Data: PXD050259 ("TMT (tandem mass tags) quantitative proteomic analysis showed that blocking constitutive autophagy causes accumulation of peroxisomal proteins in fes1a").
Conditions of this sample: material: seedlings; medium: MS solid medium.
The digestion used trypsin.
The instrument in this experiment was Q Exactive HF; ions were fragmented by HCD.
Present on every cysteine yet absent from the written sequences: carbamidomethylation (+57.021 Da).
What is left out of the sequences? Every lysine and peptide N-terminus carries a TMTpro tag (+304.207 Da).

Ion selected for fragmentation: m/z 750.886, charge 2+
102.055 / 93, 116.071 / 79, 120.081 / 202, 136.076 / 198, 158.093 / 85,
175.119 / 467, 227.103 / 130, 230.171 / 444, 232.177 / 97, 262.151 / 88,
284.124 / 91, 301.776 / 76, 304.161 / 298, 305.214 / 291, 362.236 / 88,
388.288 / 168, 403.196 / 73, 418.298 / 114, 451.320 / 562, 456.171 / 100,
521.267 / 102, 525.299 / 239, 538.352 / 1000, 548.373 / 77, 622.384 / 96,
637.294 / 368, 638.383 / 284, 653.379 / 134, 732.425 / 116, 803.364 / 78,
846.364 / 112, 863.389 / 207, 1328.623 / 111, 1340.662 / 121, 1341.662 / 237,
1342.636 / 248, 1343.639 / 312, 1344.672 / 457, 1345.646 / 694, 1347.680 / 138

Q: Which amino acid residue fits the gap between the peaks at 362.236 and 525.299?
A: Spacing 163.063 -> tyrosine (Y), residue mass 163.063.

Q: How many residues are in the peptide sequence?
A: A total of 10 residues.

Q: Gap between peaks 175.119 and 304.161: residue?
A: The match is glutamate (E): gap 129.042, residue mass 129.043.

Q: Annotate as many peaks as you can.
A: {"immonium E": 102.055, "immonium F": 120.081, "immonium Y": 136.076, "y1-NH3": 158.093, "y1": 175.119, "int PEG": 284.124, "y2": 304.161, "cleaved tag": 305.214, "b1": 362.236, "b2": 525.299, "y5": 637.294, "b3": 638.383, "y7-NH3": 846.364, "y7": 863.389}

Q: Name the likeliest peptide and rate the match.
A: GYLPEGFEER
Match probability: 99%
Next best: nothing close